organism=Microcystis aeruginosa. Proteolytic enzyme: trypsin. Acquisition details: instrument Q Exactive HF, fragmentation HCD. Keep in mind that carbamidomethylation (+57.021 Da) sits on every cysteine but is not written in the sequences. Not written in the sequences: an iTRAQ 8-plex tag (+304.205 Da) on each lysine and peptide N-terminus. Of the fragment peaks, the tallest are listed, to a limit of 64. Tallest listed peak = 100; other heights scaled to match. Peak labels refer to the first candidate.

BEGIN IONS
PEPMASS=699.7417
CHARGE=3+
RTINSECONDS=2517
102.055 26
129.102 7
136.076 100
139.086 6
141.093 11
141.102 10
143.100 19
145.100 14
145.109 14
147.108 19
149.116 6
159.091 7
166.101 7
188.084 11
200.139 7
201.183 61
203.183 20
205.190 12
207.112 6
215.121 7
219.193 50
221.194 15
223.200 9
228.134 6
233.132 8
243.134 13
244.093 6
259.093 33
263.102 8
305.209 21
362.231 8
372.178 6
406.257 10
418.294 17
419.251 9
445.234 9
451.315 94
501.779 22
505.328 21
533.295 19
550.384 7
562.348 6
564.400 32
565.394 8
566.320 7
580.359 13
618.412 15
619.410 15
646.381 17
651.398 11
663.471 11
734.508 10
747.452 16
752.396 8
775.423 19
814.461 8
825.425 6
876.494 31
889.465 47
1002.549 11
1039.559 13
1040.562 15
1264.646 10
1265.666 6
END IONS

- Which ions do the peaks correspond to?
  451.315 -> y1, 564.400 -> y2, 663.471 -> y3, 734.508 -> y4, 362.231 -> b1, 419.251 -> b2, 533.295 -> b3, 646.381 -> b4, 775.423 -> b5, 889.465 -> b6, 1002.549 -> b7, 1264.646 -> b9, 102.055 -> immonium E, 305.209 -> tag ion

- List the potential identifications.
  GGNLENIFDVAVIK (confidence 0.99)

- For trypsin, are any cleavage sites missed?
  Zero missed sites.